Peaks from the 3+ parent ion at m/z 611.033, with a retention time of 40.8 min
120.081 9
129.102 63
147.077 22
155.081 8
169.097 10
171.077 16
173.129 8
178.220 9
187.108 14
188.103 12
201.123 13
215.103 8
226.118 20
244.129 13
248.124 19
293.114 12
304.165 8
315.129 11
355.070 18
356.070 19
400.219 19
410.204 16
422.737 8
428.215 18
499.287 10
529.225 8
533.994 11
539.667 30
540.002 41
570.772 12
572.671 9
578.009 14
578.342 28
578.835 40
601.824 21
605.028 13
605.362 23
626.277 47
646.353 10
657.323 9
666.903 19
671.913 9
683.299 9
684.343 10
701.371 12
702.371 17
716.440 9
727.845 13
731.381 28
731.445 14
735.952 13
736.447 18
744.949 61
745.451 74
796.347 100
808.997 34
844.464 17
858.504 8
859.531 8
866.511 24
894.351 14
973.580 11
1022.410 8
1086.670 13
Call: VDKGVFVLNKKNKLTQ, probability 0.99
Modifications: none; Molecular formula: C83H143N23O23; Calculated monoisotopic mass: 1830.0727 Da; Matched intensity: 41%; Cleavages seen: 12 of 15; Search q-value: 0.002; Measured neutral mass: 1830.077 Da
Interpreted peaks: 745.451 (y13 2+ 13C), 744.949 (y13 2+), 540.002 (y14 3+ 13C), 808.997 (y14 2+), 539.667 (y14 3+), 866.511 (y15 2+), 605.362 (precursor-NH3 3+), 147.077 (y1), 248.124 (y2), 666.903 (y11 2+), 400.219 (b4), 187.108 (a2), 731.445 (y6), 578.009 (y15 3+), 1086.670 (y9), 605.028 (precursor-H2O 3+), 973.580 (y8), 499.287 (b5), 646.353 (b6), 716.440 (y12 2+), 120.081 (immonium F), 215.103 (b2), 304.165 (GVF internal), 858.504 (b8), 859.531 (y7)

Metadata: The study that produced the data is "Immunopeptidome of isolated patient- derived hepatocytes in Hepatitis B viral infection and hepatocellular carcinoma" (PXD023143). The sample derives from Homo sapiens. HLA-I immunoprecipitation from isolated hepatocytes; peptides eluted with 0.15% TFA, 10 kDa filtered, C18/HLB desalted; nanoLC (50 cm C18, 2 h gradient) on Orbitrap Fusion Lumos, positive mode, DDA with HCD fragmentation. Sample conditions: extract: HLA-I bound peptides (immunoprecipitation). The samples were not digested with a protease. The spectra come from Orbitrap Fusion Lumos, and fragmentation was by HCD.